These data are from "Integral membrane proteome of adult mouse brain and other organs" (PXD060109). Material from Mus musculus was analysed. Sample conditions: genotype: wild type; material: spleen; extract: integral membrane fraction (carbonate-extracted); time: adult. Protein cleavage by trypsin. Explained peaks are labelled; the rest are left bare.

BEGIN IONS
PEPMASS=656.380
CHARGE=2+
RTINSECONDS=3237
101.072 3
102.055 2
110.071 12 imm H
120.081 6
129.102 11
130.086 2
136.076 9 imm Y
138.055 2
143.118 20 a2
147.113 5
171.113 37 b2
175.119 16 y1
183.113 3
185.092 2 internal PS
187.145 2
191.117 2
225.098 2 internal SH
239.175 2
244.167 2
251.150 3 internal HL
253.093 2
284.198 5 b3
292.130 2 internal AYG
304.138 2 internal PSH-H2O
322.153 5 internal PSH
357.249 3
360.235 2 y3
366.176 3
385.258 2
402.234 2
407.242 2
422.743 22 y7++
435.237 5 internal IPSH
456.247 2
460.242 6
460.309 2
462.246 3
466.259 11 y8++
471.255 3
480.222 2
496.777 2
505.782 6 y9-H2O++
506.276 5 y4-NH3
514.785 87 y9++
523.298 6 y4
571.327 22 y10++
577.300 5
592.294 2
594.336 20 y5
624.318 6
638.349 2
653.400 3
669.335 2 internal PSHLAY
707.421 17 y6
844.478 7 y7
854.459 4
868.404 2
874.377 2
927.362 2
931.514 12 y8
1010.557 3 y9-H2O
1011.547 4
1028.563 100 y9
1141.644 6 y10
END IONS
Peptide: AVIPSHLAYGKR
How sure: almost certain, 99%
Close rivals: -
Mods: none
Matched intensity: 81%
Backbone bonds with an ion: 9 of 11
Protein match: Peptidyl-prolyl cis-trans isomerase FKBP11 (Fkbp11, Q9D1M7)
Protein's organism: Mus musculus